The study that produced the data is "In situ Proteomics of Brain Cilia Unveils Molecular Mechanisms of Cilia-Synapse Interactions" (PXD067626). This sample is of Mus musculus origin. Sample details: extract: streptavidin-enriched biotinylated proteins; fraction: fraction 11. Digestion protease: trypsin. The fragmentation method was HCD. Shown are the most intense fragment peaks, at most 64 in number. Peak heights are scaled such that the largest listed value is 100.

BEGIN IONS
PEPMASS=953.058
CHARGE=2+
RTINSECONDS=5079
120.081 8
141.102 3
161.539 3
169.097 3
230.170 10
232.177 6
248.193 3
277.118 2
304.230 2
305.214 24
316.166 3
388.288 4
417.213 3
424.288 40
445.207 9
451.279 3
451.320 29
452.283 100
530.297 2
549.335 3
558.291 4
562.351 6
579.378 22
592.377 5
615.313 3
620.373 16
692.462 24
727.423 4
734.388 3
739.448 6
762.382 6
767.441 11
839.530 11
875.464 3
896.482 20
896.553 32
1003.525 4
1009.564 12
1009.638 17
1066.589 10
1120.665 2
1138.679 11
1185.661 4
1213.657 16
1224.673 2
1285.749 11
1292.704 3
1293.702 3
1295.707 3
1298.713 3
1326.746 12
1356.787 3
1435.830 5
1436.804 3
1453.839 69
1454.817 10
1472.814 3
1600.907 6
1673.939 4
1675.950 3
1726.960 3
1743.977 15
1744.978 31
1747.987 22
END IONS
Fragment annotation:
120.081 → immonium F
141.102 → internal PA-CO
169.097 → internal PA
277.118 → internal FE
305.214 → tag ion
316.166 → internal PAF
424.288 → a1
445.207 → internal PAFE
451.320 → y1
452.283 → b1
549.335 → b2
558.291 → internal PAFEL
562.351 → y2-NH3
579.378 → y2
592.377 → a3
615.313 → internal PAFELG
620.373 → b3
692.462 → y3
727.423 → y10^2
739.448 → a4
767.441 → b4
839.530 → y4
896.482 → b5
896.553 → y5
1009.564 → b6
1009.638 → y6
1066.589 → b7
1120.665 → y7-H2O
1138.679 → y7
1185.661 → a8
1213.657 → b8
1285.749 → y8
1326.746 → b9
1356.787 → y9
1435.830 → y10-H2O
1453.839 → y10
Candidate peptides:
1. (+304.21)-FPAFELGFLQK(+304.21) 99%
Mods: a TMTpro tag on the N-terminus and a TMTpro tag on K11
Elemental formula: C81[13C]14H143N15[15N]4O21
Calculated mass: 1904.1057 Da
Matched intensity: 77%
Bonds covered: 10 of 10
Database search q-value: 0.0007
Protein match: LanC-like protein 2 (Lancl2, Q9JJK2)
Organism: Mus musculus
Residues the ladder does not order: none